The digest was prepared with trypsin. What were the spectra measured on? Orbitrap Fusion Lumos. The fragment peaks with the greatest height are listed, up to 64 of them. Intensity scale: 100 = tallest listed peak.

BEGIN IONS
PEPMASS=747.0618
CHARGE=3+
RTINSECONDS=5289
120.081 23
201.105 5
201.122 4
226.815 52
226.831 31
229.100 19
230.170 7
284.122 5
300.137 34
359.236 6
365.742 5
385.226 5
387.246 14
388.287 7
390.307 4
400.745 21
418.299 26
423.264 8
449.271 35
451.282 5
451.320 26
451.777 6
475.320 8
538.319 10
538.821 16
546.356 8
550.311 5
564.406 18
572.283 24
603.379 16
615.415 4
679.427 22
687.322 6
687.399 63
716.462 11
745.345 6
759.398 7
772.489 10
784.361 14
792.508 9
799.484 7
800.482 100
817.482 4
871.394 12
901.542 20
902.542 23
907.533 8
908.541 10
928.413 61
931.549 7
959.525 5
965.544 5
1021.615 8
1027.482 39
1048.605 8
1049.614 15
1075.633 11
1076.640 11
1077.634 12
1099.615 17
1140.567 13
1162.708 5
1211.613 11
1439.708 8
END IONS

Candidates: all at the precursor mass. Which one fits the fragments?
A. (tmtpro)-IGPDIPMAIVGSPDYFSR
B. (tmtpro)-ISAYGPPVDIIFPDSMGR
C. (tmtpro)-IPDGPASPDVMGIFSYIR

A, sequence (tmtpro)-IGPDIPMAIVGSPDYFSR. Compare the matched b and y ions: 13 for A, 1 for B and 2 for C.

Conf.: firm, 99%
Ions assigned:
ion	m/z
imm F	120.081
internal PM-CO	201.105
internal PM	229.100
internal PMA	300.137
a1	390.307
b1	418.299
b2	475.320
y4	572.283
b4	687.399
a5	772.489
y6	784.361
b5	800.482
y7	871.394
y8	928.413
y9	1027.482
b8	1099.615
y10	1140.567
y11	1211.613
y13	1439.708